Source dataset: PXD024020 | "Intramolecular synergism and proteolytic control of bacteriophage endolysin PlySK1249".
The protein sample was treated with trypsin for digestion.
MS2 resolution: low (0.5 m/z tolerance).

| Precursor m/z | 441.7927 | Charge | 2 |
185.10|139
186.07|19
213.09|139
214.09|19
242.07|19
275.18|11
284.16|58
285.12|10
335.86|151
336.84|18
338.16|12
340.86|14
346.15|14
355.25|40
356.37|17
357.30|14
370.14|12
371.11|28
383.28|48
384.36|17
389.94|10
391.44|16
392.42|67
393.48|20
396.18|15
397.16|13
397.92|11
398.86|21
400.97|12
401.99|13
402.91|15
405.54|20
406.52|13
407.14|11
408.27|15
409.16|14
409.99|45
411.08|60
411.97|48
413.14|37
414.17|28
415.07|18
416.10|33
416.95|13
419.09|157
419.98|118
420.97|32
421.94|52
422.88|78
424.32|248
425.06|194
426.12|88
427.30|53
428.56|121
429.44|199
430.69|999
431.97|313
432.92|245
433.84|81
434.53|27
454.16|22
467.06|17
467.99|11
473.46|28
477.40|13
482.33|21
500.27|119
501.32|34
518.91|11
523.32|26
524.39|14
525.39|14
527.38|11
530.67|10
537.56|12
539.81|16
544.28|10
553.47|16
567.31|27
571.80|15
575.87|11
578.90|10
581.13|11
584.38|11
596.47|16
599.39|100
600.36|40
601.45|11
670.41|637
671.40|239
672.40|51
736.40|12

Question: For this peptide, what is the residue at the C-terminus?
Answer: Lysine, i.e. K.

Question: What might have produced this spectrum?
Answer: VIAVAPGKK [99%]

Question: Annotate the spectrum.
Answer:
m/z 185.10: a2
m/z 213.09: b2
m/z 284.16: b3
m/z 335.86: y7++
m/z 355.25: a4
m/z 383.28: b4
m/z 384.36: b4 isotope
m/z 429.44: y4
m/z 454.16: b5
m/z 482.33: y5-H2O
m/z 500.27: y5
m/z 501.32: y5 isotope
m/z 523.32: a6
m/z 599.39: y6
m/z 600.36: y6 isotope
m/z 670.41: y7
m/z 671.40: y7 isotope

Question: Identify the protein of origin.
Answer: 5'-nucleotidase (yhcR, A0A8B4RCY6, Streptococcus agalactiae), residues 335 to 343 (other genes whose proteins hold it: 1).

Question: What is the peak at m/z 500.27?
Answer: m/z 500.27 is assigned as y5, that is, the last 5 residues (APGKK), charge 1+.